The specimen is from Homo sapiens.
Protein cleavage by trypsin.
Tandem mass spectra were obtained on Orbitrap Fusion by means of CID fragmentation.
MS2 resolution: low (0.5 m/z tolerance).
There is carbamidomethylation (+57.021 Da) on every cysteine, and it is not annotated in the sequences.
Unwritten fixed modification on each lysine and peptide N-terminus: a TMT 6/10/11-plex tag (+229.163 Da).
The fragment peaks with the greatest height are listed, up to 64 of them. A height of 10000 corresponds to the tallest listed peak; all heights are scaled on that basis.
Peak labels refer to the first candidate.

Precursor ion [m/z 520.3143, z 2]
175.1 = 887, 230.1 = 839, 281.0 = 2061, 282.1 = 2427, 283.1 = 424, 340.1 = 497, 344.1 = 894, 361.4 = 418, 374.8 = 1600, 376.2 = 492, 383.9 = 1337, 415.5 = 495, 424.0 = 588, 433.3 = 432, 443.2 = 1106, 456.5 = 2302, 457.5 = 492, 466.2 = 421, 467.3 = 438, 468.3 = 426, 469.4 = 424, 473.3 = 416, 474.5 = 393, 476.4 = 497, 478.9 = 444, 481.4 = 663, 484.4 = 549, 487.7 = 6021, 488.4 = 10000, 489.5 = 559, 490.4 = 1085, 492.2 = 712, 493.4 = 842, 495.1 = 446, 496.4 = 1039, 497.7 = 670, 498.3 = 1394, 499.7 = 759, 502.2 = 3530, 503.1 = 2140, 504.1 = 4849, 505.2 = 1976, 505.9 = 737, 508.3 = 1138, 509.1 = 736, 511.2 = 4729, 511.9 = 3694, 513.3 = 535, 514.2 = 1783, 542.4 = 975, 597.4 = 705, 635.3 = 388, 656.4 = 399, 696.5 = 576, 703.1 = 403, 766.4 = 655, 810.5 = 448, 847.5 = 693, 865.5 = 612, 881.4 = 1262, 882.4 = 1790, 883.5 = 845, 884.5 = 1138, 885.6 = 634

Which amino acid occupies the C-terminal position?
The residue is arginine (R).

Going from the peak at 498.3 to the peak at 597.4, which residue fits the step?
Here the gap is 99.1, a match for valine (V) with its residue mass of 99.1.

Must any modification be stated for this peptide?
Negative.

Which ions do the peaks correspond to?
{"511.2": "prec-H2O++", "514.2": "a3", "498.3": "y4", "383.9": "b5++", "443.2": "b2", "542.4": "b3", "344.1": "b1", "175.1": "y1", "597.4": "y5", "847.5": "b6-H2O", "766.4": "b5", "865.5": "b6", "696.5": "y6"}

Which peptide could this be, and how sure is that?
NVVHSVR
Confidence: high, 98%

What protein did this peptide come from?
Bromodomain adjacent to zinc finger domain protein 2A (BAZ2A, Q9UIF9), residues 600 to 606.

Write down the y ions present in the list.
y1, y4, y5 and y6.

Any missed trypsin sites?
No missed sites.

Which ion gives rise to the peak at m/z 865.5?
At m/z 865.5 the ion is b6, which denotes the first 6 residues (NVVHSV), charge 1+.